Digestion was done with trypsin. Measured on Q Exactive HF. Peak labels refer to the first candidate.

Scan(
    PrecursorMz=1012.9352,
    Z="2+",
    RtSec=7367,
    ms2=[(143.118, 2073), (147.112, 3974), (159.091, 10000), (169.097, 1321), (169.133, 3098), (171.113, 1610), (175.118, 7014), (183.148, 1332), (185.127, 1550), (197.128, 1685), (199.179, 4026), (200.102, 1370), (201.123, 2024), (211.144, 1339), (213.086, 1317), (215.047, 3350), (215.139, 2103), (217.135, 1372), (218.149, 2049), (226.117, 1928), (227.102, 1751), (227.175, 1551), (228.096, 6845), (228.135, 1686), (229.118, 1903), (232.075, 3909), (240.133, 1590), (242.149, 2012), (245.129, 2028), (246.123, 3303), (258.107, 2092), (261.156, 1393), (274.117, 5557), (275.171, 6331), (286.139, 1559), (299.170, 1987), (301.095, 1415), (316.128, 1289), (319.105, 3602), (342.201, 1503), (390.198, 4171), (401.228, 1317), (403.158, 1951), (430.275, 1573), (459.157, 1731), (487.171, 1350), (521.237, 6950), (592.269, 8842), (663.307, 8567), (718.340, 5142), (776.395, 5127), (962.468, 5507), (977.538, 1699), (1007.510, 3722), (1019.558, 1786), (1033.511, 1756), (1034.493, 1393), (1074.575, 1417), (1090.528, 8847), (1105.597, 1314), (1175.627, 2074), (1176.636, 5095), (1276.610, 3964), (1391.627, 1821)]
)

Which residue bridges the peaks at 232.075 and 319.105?
Difference 87.030, in line with serine (S) (residue mass 87.032).

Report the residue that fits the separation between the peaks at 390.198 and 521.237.
Gap 131.039: methionine (M), residue mass 131.040.

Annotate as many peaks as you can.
{"147.112": "y1", "218.149": "y2", "275.171": "y3", "390.198": "y4", "521.237": "y5", "592.269": "y6", "663.307": "y7", "776.395": "y8", "962.468": "y9", "1033.511": "y10", "1090.528": "y11", "1276.610": "y12", "1391.627": "y13", "232.075": "b2", "319.105": "b3", "201.123": "y2-NH3", "301.095": "b3-H2O", "487.171": "b4-H2O", "185.127": "internal-LA", "246.123": "internal-SW-CO", "274.117": "internal-SW", "316.128": "internal-WE", "403.158": "internal-SWE", "159.091": "immonium W"}

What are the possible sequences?
AC[+57.0215]SWEDWGAWLAAMDGAK - secure

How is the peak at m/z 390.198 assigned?
It is y4 at m/z 390.198: the last 4 residues (DGAK), charge 1+.

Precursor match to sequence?
With a calculated m/z of 1012.9351, the error comes to +0.1 ppm.

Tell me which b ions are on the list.
b2 and b3.